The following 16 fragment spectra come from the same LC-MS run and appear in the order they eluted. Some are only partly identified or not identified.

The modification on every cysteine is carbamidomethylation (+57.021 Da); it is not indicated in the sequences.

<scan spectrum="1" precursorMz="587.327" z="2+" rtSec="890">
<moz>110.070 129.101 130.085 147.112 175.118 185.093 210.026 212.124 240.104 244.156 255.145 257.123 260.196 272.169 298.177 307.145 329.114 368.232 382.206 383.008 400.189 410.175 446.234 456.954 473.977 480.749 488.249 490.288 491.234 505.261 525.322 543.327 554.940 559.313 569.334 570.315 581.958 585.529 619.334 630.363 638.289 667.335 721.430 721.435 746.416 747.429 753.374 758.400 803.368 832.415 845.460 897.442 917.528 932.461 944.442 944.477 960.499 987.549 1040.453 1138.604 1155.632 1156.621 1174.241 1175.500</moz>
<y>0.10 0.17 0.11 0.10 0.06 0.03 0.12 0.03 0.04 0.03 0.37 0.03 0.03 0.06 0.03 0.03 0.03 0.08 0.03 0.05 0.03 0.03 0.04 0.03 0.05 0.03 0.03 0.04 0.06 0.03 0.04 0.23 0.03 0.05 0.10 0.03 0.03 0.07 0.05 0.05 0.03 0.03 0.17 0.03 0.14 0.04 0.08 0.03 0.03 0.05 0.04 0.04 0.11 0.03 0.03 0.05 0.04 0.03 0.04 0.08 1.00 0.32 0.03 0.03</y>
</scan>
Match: QQGIKEETIK - probable, 90%
Modifications: none
Chemical formula: C50H88N14O18
Monoisotopic mass: 1172.6401 Da
Cleavages seen: 6 of 9
Neutral mass: 1172.639 Da
Fragment annotation: y1-H2O (129.101), y1-NH3 (130.085), y1 (147.112), b2 (257.123), y2 (260.196), y4 (490.288), b9-H2O 2+ (505.261), y5 (619.334), b6-NH3 (667.335), y6 (747.429), b8-NH3 (897.442), y8 (917.528)

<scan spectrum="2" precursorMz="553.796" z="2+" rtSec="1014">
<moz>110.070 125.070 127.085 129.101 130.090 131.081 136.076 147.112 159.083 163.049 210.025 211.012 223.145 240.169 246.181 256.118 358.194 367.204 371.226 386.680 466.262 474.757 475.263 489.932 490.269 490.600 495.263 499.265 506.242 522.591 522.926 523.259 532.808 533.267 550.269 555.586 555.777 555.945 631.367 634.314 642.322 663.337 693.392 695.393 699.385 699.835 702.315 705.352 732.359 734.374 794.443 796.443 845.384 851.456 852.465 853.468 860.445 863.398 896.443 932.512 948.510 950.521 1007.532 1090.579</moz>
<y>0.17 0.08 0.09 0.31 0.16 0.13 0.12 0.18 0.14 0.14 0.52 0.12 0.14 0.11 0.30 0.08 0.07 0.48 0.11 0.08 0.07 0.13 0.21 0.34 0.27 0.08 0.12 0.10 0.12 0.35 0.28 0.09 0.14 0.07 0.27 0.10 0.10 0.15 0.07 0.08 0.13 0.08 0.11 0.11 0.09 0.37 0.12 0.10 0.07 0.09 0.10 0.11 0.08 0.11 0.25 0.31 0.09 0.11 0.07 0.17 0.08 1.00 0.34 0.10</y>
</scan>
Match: TGPGTNYGIVK - probable, 90%
Modifications: none
Chemical formula: C49H79N13O16
Monoisotopic mass: 1105.5768 Da
Cleavages seen: 6 of 10
Neutral mass: 1105.577 Da
Fragment annotation: y1-H2O (129.101), a2 (131.081), imm Y (136.076), y1 (147.112), y2 (246.181), y9 2+ (474.757), y6 (693.392), y7 (794.443), y8 (851.456), y9 (948.510)

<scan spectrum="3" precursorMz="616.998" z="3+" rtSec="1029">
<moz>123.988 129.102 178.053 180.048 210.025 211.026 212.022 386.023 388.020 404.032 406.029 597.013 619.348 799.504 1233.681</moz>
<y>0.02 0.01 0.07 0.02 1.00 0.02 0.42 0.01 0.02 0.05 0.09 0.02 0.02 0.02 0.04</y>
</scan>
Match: EKIEDNPSHPTLIVTR - uncertain, 60%
Neutral mass: 1847.972 Da
Fragment annotation: y7 (799.504)

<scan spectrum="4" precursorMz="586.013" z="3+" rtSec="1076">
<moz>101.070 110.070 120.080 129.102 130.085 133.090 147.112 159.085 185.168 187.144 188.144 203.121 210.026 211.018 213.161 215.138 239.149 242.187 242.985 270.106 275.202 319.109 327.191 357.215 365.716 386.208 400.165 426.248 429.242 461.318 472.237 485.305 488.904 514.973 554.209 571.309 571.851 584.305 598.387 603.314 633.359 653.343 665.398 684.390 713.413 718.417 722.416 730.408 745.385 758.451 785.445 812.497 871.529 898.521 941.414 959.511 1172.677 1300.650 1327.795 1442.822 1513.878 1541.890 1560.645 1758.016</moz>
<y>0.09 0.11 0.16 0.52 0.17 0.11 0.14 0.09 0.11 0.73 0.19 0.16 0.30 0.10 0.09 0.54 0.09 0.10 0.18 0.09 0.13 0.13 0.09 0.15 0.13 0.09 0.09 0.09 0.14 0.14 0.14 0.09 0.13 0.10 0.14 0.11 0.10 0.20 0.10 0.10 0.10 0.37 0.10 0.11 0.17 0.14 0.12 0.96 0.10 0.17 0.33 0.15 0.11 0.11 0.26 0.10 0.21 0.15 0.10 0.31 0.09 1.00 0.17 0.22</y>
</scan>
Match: TLVDIKDLKPGDSVKK - secure, 99%
Modifications: none
Chemical formula: C78H138N20O25
Monoisotopic mass: 1755.0142 Da
Cleavages seen: 8 of 15
Neutral mass: 1755.017 Da
Fragment annotation: y1-H2O (129.102), y1-NH3 (130.085), y1 (147.112), a2 (187.144), int LV (213.161), b2 (215.138), int IK (242.187), int PGD (270.106), b6-NH3 2+ (327.191), int DIK (357.215), b4 (429.242), int DIKD (472.237), int KDLK (485.305), int PGDSVK (584.305), y6 (633.359), y13-NH3 2+ (713.413), y7 (730.408), b7 (785.445), b8 (898.521), y12 (1327.795), y13 (1442.822), y14 (1541.890)

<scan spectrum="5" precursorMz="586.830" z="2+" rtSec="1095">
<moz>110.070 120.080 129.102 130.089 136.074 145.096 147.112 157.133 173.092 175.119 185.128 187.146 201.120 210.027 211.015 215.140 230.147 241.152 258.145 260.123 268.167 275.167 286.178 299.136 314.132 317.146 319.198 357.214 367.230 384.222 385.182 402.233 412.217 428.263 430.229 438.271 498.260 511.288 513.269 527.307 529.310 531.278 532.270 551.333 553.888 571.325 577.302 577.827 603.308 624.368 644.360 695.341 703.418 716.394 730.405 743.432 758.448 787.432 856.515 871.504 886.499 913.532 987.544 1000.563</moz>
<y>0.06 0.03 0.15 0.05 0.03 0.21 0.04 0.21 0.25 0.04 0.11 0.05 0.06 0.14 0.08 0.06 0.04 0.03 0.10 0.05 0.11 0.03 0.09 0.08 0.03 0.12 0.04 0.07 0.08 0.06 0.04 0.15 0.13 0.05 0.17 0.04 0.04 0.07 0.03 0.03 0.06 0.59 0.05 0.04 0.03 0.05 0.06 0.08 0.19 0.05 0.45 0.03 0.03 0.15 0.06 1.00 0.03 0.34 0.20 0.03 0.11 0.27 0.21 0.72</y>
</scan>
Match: TASGIVLPDTAK - secure, 99%
Modifications: none
Chemical formula: C51H89N13O18
Monoisotopic mass: 1171.6449 Da
Cleavages seen: 8 of 11
Protein: Co-chaperonin GroES (groES, Q6HPC8)
Residues: 20-31
Neutral mass: 1171.645 Da
Fragment annotation: y1-H2O (129.102), y1-NH3 (130.089), a2 (145.096), y1 (147.112), b2 (173.092), y2-NH3 (201.120), int SGI (258.145), b3 (260.123), b4-H2O (299.136), int PDT (314.132), b4 (317.146), y3 (319.198), int SGIV (357.214), a5 (402.233), b5-H2O (412.217), b5 (430.229), b6-H2O (511.288), y5-H2O (513.269), y11-H2O 2+ (527.307), y5 (531.278), parent-H2O 2+ (577.827), b7-H2O (624.368), y6 (644.360), y7 (743.432), y8 (856.515), y9 (913.532), y10 (1000.563)

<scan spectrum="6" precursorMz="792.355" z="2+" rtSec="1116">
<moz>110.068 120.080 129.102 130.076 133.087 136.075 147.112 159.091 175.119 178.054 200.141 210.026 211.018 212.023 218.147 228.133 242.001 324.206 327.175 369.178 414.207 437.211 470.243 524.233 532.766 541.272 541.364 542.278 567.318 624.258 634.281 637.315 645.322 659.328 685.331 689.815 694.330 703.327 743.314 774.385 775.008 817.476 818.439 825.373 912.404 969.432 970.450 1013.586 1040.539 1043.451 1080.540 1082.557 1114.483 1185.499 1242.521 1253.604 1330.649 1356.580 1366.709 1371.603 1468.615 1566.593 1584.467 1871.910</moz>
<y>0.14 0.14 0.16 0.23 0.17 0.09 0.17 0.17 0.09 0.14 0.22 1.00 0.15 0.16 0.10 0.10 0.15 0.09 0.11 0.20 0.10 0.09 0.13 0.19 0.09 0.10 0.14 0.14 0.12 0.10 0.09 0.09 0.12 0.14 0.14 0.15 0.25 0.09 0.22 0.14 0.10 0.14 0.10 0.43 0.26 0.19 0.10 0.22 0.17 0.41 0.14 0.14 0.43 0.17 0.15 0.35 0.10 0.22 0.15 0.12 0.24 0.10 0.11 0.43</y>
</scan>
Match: NINQAMSGFDSNSAK - probable, 90%
Modifications: none
Chemical formula: C64H102N20O25S
Monoisotopic mass: 1582.7046 Da
Cleavages seen: 8 of 14
Neutral mass: 1582.695 Da
Fragment annotation: imm F (120.080), y1-H2O (129.102), y1 (147.112), a2 (200.141), y2 (218.147), b2 (228.133), b4 (470.243), b5 (541.272), y8 (825.373), y9 (912.404), y10 (1043.451), y11 (1114.483), y12 (1242.521), y13 (1356.580)

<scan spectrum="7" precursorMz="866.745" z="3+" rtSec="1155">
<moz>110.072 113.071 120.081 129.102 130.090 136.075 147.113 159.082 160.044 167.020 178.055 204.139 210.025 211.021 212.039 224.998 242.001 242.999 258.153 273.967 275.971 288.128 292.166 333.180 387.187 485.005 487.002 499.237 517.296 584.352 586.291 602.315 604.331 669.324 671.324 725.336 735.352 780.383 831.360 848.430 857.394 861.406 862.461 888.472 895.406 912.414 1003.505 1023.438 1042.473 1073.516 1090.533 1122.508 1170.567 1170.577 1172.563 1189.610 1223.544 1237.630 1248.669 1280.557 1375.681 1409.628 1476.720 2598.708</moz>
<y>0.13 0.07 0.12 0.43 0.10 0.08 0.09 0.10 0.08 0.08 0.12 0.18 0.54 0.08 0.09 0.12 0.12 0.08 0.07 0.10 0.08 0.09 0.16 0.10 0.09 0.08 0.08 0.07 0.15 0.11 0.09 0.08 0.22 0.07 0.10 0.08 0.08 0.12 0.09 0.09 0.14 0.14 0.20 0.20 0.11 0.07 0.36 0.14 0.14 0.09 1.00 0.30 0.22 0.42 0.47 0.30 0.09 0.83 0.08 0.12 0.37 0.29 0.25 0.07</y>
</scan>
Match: YKPNMTCQVTGEVSDGNLSLAEGK - secure, 99%
Modifications: only the fixed ones
Chemical formula: C108H176N30O40S2
Monoisotopic mass: 2597.2102 Da
Cleavages seen: 14 of 23
Neutral mass: 2597.213 Da
Fragment annotation: y1-H2O (129.102), imm Y (136.075), y1 (147.113), b2 (292.166), y3 (333.180), y4-NH3 (387.187), y5 (517.296), y12-H2O 2+ (586.291), y6 (604.331), b6 (735.352), y9 (888.472), y10 (1003.505), b8 (1023.438), y11-NH3 (1073.516), y11 (1090.533), b9 (1122.508), y12-NH3 (1172.563), y12 (1189.610), b10 (1223.544), b11 (1280.557), y14 (1375.681), b12 (1409.628), y15 (1476.720)

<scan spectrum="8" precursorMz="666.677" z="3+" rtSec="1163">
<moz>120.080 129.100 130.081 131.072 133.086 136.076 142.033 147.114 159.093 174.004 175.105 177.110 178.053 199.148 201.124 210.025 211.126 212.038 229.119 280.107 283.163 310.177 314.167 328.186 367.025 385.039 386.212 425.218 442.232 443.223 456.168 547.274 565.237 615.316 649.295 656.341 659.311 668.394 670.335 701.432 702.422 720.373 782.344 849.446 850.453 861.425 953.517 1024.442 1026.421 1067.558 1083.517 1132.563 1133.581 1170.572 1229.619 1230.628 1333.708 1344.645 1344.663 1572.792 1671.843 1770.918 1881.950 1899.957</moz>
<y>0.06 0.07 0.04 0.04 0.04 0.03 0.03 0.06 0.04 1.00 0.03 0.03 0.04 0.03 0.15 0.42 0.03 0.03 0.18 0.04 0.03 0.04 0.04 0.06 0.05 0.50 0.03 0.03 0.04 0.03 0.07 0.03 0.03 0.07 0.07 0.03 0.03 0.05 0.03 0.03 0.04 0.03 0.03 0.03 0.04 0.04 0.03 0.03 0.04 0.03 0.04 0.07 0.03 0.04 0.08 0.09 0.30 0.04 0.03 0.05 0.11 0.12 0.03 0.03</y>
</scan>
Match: VEVVDINPPKDVQASMEK - probable, 90%
Modifications: none
Chemical formula: C86H144N22O30S
Monoisotopic mass: 1997.0139 Da
Cleavages seen: 5 of 17
Neutral mass: 1997.009 Da
Fragment annotation: y1 (147.114), a2 (201.124), b2 (229.119), b3-H2O (310.177), b3 (328.186), y11 2+ (615.316), y13-NH3 2+ (720.373), b8-NH3 (849.446), y10 (1132.563), y11 (1229.619), y11 M+1 (1230.628), y17-NH3 (1881.950)

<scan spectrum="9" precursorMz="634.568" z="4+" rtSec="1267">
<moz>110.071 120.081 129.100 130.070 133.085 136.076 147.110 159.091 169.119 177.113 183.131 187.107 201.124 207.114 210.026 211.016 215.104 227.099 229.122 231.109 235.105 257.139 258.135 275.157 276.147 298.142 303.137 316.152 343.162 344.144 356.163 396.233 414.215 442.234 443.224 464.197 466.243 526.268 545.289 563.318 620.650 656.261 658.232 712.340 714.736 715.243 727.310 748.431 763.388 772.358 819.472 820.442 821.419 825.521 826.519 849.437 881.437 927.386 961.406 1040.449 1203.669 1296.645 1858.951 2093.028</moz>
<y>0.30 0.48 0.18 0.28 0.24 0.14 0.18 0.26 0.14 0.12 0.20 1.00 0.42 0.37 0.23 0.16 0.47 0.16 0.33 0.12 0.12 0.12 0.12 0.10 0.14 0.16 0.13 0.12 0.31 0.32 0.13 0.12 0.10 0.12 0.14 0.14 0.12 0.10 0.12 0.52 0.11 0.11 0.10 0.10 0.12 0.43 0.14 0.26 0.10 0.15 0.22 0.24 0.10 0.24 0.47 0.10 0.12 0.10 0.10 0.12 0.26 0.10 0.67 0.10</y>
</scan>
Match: DVEVSFPEEYHAAELAGKPATFK - probable, 90%
Modifications: none
Chemical formula: C116H171N27O37
Monoisotopic mass: 2534.2329 Da
Cleavages seen: 10 of 22
Protein: Trigger factor (tig, Q6HD53)
Residues: 214-236
Neutral mass: 2534.243 Da
Fragment annotation: imm H (110.071), imm F (120.081), y1-H2O (129.100), imm Y (136.076), y1 (147.110), a2 (187.107), b2 (215.104), a3 (316.152), b3 (344.144), y5 (563.318), int PEEYH (656.261), y7 (748.431), y8 (819.472), y16 2+ (881.437), y12 (1203.669), y17 (1858.951), y19 (2093.028)

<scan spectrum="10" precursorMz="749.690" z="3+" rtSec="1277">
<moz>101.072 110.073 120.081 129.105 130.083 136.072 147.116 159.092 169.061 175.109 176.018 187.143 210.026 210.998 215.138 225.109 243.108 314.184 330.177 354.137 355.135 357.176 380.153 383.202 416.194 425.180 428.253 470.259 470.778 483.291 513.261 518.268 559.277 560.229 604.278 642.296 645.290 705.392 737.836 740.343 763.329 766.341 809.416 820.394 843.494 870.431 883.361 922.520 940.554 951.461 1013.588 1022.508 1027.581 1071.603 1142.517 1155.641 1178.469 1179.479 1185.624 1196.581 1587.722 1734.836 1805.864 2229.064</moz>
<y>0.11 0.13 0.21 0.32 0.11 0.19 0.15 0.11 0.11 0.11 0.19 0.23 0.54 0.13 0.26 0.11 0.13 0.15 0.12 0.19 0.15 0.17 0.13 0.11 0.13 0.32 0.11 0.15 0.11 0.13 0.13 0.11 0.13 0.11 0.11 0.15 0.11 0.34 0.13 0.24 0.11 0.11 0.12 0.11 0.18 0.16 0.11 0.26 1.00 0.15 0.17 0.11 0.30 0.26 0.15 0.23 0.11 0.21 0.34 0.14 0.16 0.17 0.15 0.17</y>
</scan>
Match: QGGQAAFIDAEHAMDPVYAQK - probable, 90%
Modifications: none
Chemical formula: C98H147N27O32S
Monoisotopic mass: 2246.0426 Da
Cleavages seen: 8 of 20
Protein: Protein RecA (recA, A0RHF1)
Residues: 84-104
Neutral mass: 2246.048 Da
Fragment annotation: a1 (101.072), imm H (110.073), imm F (120.081), b2-NH3 (169.061), b3 (243.108), b4-NH3 (354.137), b5-NH3 (425.180), b12-H2O 2+ (604.278), b7-H2O (642.296), y6 (705.392), y13 2+ (737.836), b15-NH3 2+ (763.329), y8 (951.461), y9 (1022.508), y10-NH3 (1142.517), y14 (1587.722), y15 (1734.836), y16 (1805.864)

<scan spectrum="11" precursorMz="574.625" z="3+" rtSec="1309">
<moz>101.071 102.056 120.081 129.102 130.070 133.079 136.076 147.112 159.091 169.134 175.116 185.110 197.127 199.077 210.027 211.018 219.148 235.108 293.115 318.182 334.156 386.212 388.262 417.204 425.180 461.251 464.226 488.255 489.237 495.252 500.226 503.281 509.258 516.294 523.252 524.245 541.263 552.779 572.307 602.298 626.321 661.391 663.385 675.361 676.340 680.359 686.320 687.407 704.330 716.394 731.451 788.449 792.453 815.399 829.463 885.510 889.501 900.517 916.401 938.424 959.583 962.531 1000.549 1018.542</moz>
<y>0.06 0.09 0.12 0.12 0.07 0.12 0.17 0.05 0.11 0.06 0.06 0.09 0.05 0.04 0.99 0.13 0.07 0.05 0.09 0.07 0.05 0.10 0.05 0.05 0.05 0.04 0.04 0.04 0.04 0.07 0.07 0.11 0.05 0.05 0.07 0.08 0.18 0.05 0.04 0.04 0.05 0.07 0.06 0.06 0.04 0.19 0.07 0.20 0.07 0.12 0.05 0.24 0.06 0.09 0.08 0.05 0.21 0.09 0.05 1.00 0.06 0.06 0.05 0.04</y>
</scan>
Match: QSEPVYETTLADLQK - secure, 99%
Modifications: none
Chemical formula: C75H120N18O28
Monoisotopic mass: 1720.8519 Da
Cleavages seen: 8 of 14
Neutral mass: 1720.853 Da
Fragment annotation: a1 (101.071), imm E (102.056), y1-H2O (129.102), imm Y (136.076), y1 (147.112), y7-NH3 2+ (386.212), y3 (388.262), int EPVY (489.237), y4 (503.281), b5-H2O (523.252), b5-NH3 (524.245), b5 (541.263), y12-H2O 2+ (680.359), b6-H2O (686.320), y6 (687.407), b6 (704.330), y7 (788.449), y8 (889.501), b8-H2O (916.401), y9-H2O (1000.549), y9 (1018.542)

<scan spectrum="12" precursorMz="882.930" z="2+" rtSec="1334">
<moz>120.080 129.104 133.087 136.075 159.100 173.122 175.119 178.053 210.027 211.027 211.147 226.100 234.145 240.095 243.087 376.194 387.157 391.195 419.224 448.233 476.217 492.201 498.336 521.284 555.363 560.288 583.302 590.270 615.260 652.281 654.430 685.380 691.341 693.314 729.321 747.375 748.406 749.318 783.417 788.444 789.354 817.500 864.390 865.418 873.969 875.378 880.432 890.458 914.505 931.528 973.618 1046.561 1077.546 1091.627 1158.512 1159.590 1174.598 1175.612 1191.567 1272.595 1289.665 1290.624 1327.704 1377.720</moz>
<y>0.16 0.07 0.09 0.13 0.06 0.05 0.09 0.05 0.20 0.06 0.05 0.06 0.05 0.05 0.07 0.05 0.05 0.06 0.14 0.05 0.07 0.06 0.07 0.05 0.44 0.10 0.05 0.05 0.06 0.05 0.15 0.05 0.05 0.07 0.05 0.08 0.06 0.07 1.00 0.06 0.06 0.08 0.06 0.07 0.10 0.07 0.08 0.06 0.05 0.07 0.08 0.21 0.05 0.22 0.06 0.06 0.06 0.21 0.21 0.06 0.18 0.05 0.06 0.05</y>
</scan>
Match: VGDGFNEDNYVGPLIR - secure, 99%
Modifications: none
Chemical formula: C78H117N21O26
Monoisotopic mass: 1763.8479 Da
Cleavages seen: 10 of 15
Neutral mass: 1763.845 Da
Fragment annotation: imm F (120.080), a2 (129.104), imm Y (136.075), y1 (175.119), b5 (476.217), y4 (498.336), y5 (555.363), y6 (654.430), y13 2+ (747.375), y7 (817.500), y8-NH3 (914.505), y8 (931.528), y9 (1046.561), y10 (1175.612), y11 (1289.665)

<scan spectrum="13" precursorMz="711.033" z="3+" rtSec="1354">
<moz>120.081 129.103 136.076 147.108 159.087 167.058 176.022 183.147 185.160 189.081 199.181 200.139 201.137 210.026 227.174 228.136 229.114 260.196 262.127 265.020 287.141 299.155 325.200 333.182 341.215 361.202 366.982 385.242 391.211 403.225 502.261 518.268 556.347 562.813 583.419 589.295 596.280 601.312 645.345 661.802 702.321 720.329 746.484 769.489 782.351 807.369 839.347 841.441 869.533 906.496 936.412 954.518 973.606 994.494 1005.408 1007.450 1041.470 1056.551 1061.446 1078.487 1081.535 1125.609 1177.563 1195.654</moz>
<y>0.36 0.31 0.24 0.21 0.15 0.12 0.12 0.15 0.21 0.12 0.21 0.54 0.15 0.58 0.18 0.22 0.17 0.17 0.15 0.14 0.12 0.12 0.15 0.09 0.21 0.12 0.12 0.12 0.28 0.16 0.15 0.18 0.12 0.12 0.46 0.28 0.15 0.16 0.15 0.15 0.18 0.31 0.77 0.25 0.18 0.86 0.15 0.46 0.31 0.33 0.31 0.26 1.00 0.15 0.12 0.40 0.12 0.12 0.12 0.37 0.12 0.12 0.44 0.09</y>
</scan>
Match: ILNESGLNIVAAESMADGAQK - probable, 90%
Modifications: none
Chemical formula: C89H151N25O33S
Monoisotopic mass: 2130.0627 Da
Cleavages seen: 11 of 20
Protein: Succinate--CoA ligase [ADP-forming] subunit beta (sucC, Q6HEX9)
Residues: 360-380
Neutral mass: 2130.077 Da
Fragment annotation: y1-H2O (129.103), a2 (199.181), b2 (227.174), b3 (341.215), y4 (403.225), y6 (589.295), y7-H2O (702.321), y7 (720.329), y8 (807.369), b8 (841.441), y9 (936.412), b9 (954.518), y10 (1007.450), y11-NH3 (1061.446), y11 (1078.487), y12 (1177.563), b12 (1195.654)

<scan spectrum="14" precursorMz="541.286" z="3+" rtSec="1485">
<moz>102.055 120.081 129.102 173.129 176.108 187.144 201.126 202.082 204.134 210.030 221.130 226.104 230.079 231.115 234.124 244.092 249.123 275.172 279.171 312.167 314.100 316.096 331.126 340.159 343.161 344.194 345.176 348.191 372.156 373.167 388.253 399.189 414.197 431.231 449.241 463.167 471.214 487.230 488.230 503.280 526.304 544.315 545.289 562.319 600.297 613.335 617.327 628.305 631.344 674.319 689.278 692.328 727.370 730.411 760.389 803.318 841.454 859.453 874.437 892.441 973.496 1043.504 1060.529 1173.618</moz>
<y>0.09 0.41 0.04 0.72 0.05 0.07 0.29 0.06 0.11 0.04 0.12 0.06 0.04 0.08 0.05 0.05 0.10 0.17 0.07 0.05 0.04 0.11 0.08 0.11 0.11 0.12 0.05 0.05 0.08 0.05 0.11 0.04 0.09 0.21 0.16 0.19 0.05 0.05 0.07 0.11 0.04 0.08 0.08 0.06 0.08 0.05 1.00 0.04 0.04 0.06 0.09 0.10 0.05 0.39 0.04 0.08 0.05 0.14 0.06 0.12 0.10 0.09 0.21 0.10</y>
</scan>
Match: SIFTISNEINDLAGK - secure, 99%
Modifications: none
Chemical formula: C71H116N18O25
Monoisotopic mass: 1620.8359 Da
Cleavages seen: 12 of 14
Neutral mass: 1620.836 Da
Fragment annotation: imm E (102.055), imm F (120.081), y1-H2O (129.102), a2 (173.129), b2 (201.126), int SN (202.082), y2 (204.134), int FT-CO (221.130), int ND (230.079), int FT-H2O (231.115), int NE (244.092), int FT (249.123), y3 (275.172), int SNE (331.126), int IND (343.161), b3 (348.191), y4 (388.253), int NDLA (414.197), b4-H2O (431.231), b4 (449.241), y5 (503.280), b5-H2O (544.315), b5 (562.319), y6-NH3 (600.297), y6 (617.327), b6-H2O (631.344), y7 (730.411), y8 (859.453), b8-H2O (874.437), b8 (892.441), y9 (973.496), y10-NH3 (1043.504), y10 (1060.529), y11 (1173.618)

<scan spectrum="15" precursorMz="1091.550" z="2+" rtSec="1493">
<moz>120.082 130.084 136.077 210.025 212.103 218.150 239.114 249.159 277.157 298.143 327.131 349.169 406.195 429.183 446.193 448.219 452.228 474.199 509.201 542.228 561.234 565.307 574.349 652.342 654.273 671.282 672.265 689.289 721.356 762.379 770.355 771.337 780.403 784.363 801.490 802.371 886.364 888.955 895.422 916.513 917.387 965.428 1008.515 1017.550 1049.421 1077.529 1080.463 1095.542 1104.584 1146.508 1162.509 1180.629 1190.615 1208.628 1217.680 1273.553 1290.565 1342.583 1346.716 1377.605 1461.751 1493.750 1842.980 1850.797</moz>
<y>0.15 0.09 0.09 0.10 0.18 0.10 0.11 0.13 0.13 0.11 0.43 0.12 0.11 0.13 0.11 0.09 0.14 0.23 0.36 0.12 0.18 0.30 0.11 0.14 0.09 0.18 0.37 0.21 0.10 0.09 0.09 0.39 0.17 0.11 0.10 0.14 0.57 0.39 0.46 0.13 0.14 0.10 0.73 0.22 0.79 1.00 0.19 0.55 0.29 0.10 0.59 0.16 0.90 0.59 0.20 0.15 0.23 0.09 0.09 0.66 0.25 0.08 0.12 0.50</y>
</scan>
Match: YIEPFADELSTDNLGSLVAK - secure, 99%
Modifications: none
Chemical formula: C98H152N22O34
Monoisotopic mass: 2181.0841 Da
Cleavages seen: 11 of 19
Neutral mass: 2181.085 Da
Fragment annotation: imm F (120.082), y1-NH3 (130.084), imm Y (136.077), y2 (218.150), a2 (249.159), b2 (277.157), b3 (406.195), y6 (574.349), b6 (721.356), y8 (801.490), y17 2+ (888.955), y9 (916.513), b8 (965.428), y10 (1017.550), y11 (1104.584), y12 (1217.680), y13 (1346.716), y14 (1461.751)

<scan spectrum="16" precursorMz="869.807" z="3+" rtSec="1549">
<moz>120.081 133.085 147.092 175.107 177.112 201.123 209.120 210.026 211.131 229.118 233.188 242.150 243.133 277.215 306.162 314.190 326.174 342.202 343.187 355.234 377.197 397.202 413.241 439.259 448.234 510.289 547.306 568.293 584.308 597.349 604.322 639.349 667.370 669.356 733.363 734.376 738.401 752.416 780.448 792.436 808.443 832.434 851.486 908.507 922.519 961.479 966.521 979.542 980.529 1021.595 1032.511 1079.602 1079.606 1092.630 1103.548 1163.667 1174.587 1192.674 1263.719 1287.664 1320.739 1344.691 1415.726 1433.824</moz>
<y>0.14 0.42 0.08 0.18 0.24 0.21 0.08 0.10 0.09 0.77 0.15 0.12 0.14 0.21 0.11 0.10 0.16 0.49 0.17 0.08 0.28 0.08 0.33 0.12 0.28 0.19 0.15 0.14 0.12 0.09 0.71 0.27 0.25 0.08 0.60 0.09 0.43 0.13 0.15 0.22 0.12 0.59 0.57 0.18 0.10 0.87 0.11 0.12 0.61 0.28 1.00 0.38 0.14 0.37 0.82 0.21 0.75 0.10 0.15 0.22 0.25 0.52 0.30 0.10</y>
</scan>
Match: VEIAPEVIEVIAGIAAAEVEGVAAMR - secure, 99%
Modifications: none
Chemical formula: C115H195N29O37S
Monoisotopic mass: 2606.3989 Da
Cleavages seen: 22 of 25
Protein: A0A073KFS6 (Uncharacterized protein) (yqhY, A0A9X6TSQ2)
Residues: 17-42
Neutral mass: 2606.399 Da
Fragment annotation: a2 (201.123), b2 (229.118), int IAG (242.150), int EI (243.133), y2 (306.162), b3 (342.202), int IAGI (355.234), y3 (377.197), b4 (413.241), y4 (448.234), b5 (510.289), y5 (547.306), int PEVIE (568.293), y6 (604.322), int PEVIEV (667.370), y7 (733.363), b7 (738.401), y8 (832.434), b8 (851.486), y9 (961.479), b9 (980.529), y10 (1032.511), b10 (1079.602), y11 (1103.548), y12 (1174.587), b11 (1192.674), b12 (1263.719), y13 (1287.664), b13 (1320.739), y14 (1344.691), y15 (1415.726), b14 (1433.824)

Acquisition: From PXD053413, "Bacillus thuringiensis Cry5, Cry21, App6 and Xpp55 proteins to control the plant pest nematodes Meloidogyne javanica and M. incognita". Sample: Bacillus thuringiensis. The study tested the toxicity of Bacillus thuringiensis crystal proteins (Cry5, Cry21, App6, Xpp55) against the root-knot nematodes Meloidogyne javanica and M. incognita, in vitro and in planta with wild Bt strains. A single proteomic run was acquired, probably to identify the crystal proteins of a Bt strain. Proteins were proteolysed with trypsin. Acquisition was done on TripleTOF 6600.